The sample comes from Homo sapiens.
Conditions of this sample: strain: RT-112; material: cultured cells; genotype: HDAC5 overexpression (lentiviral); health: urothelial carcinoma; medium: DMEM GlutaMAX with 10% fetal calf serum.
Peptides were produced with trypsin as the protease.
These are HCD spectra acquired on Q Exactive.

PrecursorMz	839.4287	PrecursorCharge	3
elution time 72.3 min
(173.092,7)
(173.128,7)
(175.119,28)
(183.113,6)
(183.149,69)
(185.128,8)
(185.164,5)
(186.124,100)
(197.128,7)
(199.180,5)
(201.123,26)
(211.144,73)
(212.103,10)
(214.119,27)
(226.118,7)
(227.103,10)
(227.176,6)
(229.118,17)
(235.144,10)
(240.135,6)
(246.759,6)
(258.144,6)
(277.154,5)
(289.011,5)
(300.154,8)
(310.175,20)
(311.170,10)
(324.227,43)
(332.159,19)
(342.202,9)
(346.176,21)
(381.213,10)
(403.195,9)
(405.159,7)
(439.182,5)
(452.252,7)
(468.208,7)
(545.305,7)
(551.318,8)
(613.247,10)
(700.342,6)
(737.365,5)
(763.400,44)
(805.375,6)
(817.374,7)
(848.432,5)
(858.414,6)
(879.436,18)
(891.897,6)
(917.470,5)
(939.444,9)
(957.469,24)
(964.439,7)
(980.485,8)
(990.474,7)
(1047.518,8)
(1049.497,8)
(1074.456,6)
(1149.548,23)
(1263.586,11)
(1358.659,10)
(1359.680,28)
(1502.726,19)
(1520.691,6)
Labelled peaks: 186.124 is a2, 214.119 is b2, 310.175 is y2, 311.170 is b3, 324.227 is PIL internal, 381.213 is y3, 452.252 is y4, 551.318 is y5, 763.400 is y7, 858.414 is y15^2, 957.469 is y8, 990.474 is y17^2, 1358.659 is y11
Rank 1: NVPILYTASQAC(+57.02)LQH(+57.02)PDVAAYK, fairly confident, 90%
Elemental formula: C112H174N30O34S
Calculated monoisotopic mass: 2515.2529 Da
Cleavages seen: 11 of 21
Protein's organism: Homo sapiens
Order not shown by the fragments: N1-V2, Y6-T7, A8-A11, C12-Q14, P16-D17, Y21-K22